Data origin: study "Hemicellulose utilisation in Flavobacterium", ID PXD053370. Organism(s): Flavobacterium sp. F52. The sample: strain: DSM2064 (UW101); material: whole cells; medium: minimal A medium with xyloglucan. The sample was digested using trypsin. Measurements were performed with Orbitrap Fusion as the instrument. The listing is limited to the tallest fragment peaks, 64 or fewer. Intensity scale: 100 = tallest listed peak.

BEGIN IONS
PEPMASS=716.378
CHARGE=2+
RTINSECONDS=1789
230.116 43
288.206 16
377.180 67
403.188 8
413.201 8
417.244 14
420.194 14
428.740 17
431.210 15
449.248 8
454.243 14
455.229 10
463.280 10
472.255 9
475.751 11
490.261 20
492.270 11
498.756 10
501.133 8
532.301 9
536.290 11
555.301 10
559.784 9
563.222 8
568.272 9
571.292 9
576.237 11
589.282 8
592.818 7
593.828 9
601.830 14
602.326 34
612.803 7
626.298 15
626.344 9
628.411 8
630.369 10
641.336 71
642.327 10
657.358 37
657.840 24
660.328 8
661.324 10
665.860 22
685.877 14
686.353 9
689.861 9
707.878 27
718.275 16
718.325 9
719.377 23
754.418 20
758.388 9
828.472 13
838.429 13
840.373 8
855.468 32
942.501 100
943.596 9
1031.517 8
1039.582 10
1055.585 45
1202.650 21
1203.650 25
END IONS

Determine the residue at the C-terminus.
Arginine, R.

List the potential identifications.
TQFISTISHELR
Reliability: 99%

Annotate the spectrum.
[(288.21, "y2"), (417.24, "y3"), (641.34, "y5"), (754.42, "y6"), (855.47, "y7"), (942.50, "y8"), (1055.59, "y9"), (1202.65, "y10"), (601.83, "y10²⁺"), (665.86, "y11²⁺"), (230.12, "b2"), (377.18, "b3"), (490.26, "b4"), (536.29, "y4-H2O"), (592.82, "y10-H2O²⁺"), (472.26, "b4-H2O"), (660.33, "b6-H2O"), (661.32, "b6-NH3"), (707.88, "prec-NH3²⁺"), (1203.65, "y10 13C")]

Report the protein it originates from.
histidine kinase (arcB_2, A0AAC9D192, Flavobacterium anhuiense), residues 359 to 370 (not unique: other genes encoding it, 1).